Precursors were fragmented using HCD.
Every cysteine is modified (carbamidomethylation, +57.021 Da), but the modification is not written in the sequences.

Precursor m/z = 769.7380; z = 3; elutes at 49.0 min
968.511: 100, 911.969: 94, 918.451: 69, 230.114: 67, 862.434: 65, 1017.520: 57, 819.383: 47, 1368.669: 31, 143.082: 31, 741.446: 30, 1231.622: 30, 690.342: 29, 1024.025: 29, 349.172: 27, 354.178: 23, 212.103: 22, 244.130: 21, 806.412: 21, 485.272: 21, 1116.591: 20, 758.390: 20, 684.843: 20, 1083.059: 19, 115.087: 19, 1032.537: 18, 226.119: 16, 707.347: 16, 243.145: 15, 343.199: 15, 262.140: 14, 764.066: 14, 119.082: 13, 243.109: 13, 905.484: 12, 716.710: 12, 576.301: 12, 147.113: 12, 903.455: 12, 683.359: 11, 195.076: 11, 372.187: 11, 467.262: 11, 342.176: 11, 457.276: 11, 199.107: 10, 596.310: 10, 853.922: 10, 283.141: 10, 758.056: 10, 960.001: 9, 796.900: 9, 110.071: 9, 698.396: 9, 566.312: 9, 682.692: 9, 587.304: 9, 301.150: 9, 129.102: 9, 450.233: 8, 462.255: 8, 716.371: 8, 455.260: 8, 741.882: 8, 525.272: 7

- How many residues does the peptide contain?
  It has 21 residues.

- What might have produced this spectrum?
  AATQLVNQLHDVVVENNLSDK
Certainty: 99%

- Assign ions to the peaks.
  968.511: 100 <y17^2>, 911.969: 94 <y16^2>, 918.451: 69 <y8>, 230.114: 67 <internal-TQ>, 862.434: 65 <y15^2>, 1017.520: 57 <y9>, 819.383: 47 <y7>, 1368.669: 31 <y12>, 143.082: 31 <b2>, 741.446: 30 <unassigned>, 1231.622: 30 <y11>, 690.342: 29 <y6>, 1024.025: 29 <y18-NH3^2>, 349.172: 27 <y3>, 354.178: 23 <b4-H2O>, 212.103: 22 <internal-TQ-H2O>, 244.130: 21 <b3>, 806.412: 21 <unassigned>, 485.272: 21 <b5>, 1116.591: 20 <y10>, 758.390: 20 <unassigned>, 684.843: 20 <y12^2>, 1083.059: 19 <y19^2>, 115.087: 19 <a2>, 1032.537: 18 <y18^2>, 226.119: 16 <b3-H2O>, 707.347: 16 <unassigned>, 243.145: 15 <unassigned>, 343.199: 15 <internal-TQL>, 262.140: 14 <y2>, 764.066: 14 <prec-NH3^3>, 119.082: 13 <unassigned>, 243.109: 13 <internal-NQ>, 905.484: 12 <unassigned>, 716.710: 12 <unassigned>, 576.301: 12 <y5>, 147.113: 12 <y1>, 903.455: 12 <y16-NH3^2>, 683.359: 11 <unassigned>, 195.076: 11 <unassigned>, 372.187: 11 <b4>, 467.262: 11 <b5-H2O>, 342.176: 11 <internal-VNQ>, 457.276: 11 <a5>, 199.107: 10 <unassigned>, 596.310: 10 <b11^2>, 853.922: 10 <y15-NH3^2>, 283.141: 10 <internal-ATQ-H2O>, 758.056: 10 <unassigned>, 960.001: 9 <y17-NH3^2>, 796.900: 9 <y14-NH3^2>, 110.071: 9 <immonium H>, 698.396: 9 <unassigned>, 566.312: 9 <unassigned>, 682.692: 9 <unassigned>, 587.304: 9 <b11-H2O^2>, 301.150: 9 <internal-ATQ>, 129.102: 9 <y1-H2O>, 450.233: 8 <unassigned>, 462.255: 8 <y4>, 716.371: 8 <unassigned>, 455.260: 8 <internal-QLVN>, 741.882: 8 <unassigned>, 525.272: 7 <unassigned>

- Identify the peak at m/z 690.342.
  The annotation at m/z 690.342 is y6, which stands for the last 6 residues (NNLSDK), charge 1+.